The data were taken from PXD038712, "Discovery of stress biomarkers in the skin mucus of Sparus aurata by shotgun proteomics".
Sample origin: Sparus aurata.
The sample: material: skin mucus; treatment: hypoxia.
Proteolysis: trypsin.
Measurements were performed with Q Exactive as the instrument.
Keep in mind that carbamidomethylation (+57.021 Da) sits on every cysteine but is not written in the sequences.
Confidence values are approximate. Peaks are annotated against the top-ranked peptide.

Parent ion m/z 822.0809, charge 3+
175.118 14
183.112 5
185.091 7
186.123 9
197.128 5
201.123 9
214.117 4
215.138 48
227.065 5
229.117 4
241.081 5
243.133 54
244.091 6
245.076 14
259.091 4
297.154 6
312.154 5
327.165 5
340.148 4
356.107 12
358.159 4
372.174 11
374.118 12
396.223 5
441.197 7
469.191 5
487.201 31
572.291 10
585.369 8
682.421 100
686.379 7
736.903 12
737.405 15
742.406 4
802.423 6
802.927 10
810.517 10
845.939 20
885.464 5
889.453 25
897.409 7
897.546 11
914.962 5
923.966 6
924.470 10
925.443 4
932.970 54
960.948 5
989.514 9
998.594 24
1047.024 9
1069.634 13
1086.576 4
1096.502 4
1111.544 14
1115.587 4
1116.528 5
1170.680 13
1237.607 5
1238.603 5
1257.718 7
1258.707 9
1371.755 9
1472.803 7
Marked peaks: 175.118 (y1), 183.112 (int. IS-H2O), 186.123 (y3-H2O++), 197.128 (int. PV), 201.123 (int. IS), 215.138 (a2), 227.065 (int. ED-H2O), 229.117 (int. DI), 241.081 (int. EE-H2O), 243.133 (b2), 245.076 (int. ED), 259.091 (int. EE), 340.148 (int. EDI-H2O), 356.107 (int. EED-H2O), 358.159 (int. EDI), 372.174 (b3), 374.118 (int. EED), 469.191 (b4-H2O), 487.201 (b4), 585.369 (y5), 682.421 (y6), 686.379 (y13++), 736.903 (y14++), 737.405 (y14++ isotope), 802.423 (y15++), 802.927 (y15++ isotope), 810.517 (y7), 845.939 (y16++), 889.453 (y17++), 897.546 (y8), 923.966 (y18-H2O++), 924.470 (y18-H2O++ isotope), 932.970 (y18++), 989.514 (y19++), 998.594 (y9), 1047.024 (y20++), 1069.634 (y10), 1111.544 (y21++), 1170.680 (y11), 1257.718 (y12), 1371.755 (y13), 1472.803 (y14)
Assignment: LEEDISSSMTNSTATSKPPVTLR - confident
PTMs: none | Formula: C102H174N28O40S | Monoisotopic mass: 2463.2163 Da | Share of listed intensity explained: 84% | Bond coverage: 18 of 22 | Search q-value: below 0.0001 | Residues whose order the peaks leave open: L1-E2, P19-L22